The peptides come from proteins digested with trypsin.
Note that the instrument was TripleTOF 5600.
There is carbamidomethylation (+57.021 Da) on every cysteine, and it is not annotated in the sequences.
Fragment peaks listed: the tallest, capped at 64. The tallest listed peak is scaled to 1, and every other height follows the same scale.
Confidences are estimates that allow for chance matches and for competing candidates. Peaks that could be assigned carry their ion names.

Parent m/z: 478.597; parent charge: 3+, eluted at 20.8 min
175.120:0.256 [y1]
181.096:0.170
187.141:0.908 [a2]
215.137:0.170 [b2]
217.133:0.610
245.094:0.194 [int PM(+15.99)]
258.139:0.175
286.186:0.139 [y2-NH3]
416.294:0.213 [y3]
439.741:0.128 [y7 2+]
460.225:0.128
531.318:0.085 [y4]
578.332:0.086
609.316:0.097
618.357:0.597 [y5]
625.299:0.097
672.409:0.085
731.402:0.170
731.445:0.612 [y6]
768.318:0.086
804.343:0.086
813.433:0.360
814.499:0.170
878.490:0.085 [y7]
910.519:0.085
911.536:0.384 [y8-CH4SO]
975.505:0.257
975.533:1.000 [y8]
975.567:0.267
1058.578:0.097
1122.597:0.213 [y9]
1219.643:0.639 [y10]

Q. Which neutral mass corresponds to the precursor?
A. Mass (neutral) 1432.769 Da, computed as (m/z − 1.00728) × 3.

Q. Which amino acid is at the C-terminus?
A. Arginine [R].

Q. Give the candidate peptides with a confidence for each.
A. TLPFPM(+15.99)LSDIKR
P(correct): 99%
Alternative assignments: n/a

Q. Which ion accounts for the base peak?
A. The identity of the m/z 975.533 peak is y8: the last 8 residues (PMLSDIKR), charge 1+.

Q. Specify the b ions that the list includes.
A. b2.

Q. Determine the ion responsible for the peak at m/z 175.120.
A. m/z 175.120, ion y1, the last residue (R), charge 1+.

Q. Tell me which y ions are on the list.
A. y1, y3, y4, y5, y6, y7, y8, y9 and y10.